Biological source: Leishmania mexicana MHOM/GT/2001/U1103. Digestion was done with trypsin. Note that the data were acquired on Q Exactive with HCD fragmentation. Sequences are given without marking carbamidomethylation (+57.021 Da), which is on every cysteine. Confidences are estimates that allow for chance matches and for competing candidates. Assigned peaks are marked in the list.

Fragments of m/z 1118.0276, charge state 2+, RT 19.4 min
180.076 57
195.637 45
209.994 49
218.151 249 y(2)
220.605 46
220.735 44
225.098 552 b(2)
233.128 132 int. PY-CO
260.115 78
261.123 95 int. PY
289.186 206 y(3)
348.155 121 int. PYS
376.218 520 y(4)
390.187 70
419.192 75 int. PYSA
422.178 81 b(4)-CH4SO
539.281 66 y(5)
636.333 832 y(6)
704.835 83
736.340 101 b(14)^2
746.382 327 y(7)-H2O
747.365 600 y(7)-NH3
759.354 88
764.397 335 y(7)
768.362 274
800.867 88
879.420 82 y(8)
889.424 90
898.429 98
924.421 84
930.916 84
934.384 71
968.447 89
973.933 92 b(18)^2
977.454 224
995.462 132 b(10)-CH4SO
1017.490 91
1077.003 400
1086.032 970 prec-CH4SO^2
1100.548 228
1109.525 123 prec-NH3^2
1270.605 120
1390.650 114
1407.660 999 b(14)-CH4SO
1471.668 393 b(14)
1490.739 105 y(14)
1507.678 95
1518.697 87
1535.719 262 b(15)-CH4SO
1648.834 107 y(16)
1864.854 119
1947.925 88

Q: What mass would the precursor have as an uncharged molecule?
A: By the relation M = (m/z − 1.00728) × 2, M is 2234.041 Da.

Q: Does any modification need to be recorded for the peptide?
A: Yes, it is modified: oxidation on M3.

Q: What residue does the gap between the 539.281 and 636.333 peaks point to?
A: That is a gap of 97.052, so it matches proline (P) (residue mass 97.053).

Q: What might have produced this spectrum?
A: HSM(+15.99)NTSAGTRPTVDQPYSAAK
Assignment confidence: 99%

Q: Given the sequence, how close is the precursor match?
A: A theoretical m/z of 1118.0266 puts the error at +0.9 ppm.

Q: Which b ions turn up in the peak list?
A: b2, b14 and b18.